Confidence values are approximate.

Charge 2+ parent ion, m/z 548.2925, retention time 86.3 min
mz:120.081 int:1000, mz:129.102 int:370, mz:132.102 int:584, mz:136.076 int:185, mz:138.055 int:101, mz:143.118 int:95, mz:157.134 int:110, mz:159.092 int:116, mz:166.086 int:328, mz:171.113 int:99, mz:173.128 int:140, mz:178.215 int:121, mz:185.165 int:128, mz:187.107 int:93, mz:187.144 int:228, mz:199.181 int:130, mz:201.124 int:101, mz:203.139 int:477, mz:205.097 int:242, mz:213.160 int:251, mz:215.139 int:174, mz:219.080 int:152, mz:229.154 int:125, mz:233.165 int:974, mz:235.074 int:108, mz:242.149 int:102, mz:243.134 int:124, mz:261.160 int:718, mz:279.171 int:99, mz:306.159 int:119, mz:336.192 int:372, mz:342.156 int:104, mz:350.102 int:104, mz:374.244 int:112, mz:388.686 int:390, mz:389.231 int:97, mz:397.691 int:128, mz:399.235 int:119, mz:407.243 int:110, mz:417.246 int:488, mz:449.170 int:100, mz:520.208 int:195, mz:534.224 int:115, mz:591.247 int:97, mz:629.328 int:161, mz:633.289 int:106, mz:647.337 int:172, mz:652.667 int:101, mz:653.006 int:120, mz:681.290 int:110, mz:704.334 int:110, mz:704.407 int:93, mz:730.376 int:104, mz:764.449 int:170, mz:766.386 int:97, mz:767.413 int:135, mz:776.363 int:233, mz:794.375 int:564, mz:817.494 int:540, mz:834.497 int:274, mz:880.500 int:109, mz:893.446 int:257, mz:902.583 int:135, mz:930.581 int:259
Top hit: FLLADSM[Oxidation]VAL
P(correct): 0.99
Monoisotopic mass: 1094.5682 Da
Precursor error: +2.1 ppm
Backbone bonds with an ion: 6 of 9
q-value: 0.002
Source protein: Membrane-spanning 4-domains subfamily A member 7 (MS4A7, Q9GZW8)
Residues: 133-142
Observed mass: 1094.570 Da
Annotated peaks:
* 132.102 = y1
* 203.139 = y2
* 261.160 = b2
* 374.244 = b3
* 647.337 = b6
* 794.375 = b7
* 893.446 = b8
* 633.289 = y6-H2O
* 704.334 = y7-H2O
* 629.328 = b6-H2O
* 730.376 = b7-CH4SO
* 776.363 = b7-H2O
* 233.165 = a2
* 350.102 = internal DSM[Oxidation]
* 449.170 = internal DSM[Oxidation]V
* 120.081 = immonium F

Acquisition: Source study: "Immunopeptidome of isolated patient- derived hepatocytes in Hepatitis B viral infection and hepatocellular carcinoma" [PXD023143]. Species sampled: Homo sapiens. Sample details: extract: HLA-I bound peptides (immunoprecipitation). Protease digestion: not performed. The instrument was Orbitrap Fusion Lumos, and the fragmentation method was HCD.